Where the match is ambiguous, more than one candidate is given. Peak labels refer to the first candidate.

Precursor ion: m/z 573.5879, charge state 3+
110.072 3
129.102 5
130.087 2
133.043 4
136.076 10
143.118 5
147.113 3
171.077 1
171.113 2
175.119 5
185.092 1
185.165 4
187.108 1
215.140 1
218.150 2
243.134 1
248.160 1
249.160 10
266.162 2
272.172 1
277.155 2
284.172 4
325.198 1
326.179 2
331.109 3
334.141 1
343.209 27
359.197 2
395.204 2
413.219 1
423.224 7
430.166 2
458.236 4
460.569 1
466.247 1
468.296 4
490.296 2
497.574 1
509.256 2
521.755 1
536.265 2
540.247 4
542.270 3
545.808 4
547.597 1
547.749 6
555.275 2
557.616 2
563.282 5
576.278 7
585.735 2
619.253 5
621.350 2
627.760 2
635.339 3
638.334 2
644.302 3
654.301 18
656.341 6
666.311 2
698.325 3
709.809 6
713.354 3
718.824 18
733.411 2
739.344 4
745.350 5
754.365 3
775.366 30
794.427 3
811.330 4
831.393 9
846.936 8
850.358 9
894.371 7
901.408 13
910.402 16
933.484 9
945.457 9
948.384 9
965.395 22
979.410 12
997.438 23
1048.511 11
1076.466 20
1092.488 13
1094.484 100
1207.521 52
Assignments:
- 147.113: y(1) +K
- 284.172: y(2) +H
- 413.219: y(3) +E
- 576.278: y(4) +Y
- 739.344: y(5) +Y
- 910.402: y(7) +GN
- 997.438: y(8) +S
- 1094.484: y(9) +P
- 547.749: y(9)^2
- 627.760: y(10)^2 +C(+57.02)
- 277.155: b(2) +LY
- 129.102: y(1)-H2O
- 130.087: y(1)-NH3
- 266.162: y(2)-H2O
- 395.204: y(3)-H2O
- 619.253: y(10)-NH3^2
- 249.160: a(2)
- 110.072: H immonium
- 133.043: C(cam) immonium
- 136.076: Y immonium
Call: LYSTC(+57.02)PSGNYYEHK
Posterior probability: 99%
Elemental formula: C76H107N19O25S | Monoisotopic mass: 1717.7406 Da | Backbone bonds with an ion: 10 of 13 | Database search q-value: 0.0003 | Protein: Uncharacterized protein (PPAR00522_LOCUS9227, A0A7S0YF17) | Residues: 16-29 | Order not fixed by the main ion series: L1-Y2, S3-T4, G8-N9

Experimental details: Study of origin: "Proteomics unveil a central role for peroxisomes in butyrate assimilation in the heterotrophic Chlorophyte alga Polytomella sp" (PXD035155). This sample is of Polytomella sp. SAG 198.80 origin. Conditions of this sample: strain: SAG 198.80; material: cells; medium: HBP medium with butyrate (1 gC/L); time: exponential growth phase. Proteolysis was carried out with trypsin. Tandem mass spectra were obtained on Q Exactive HF.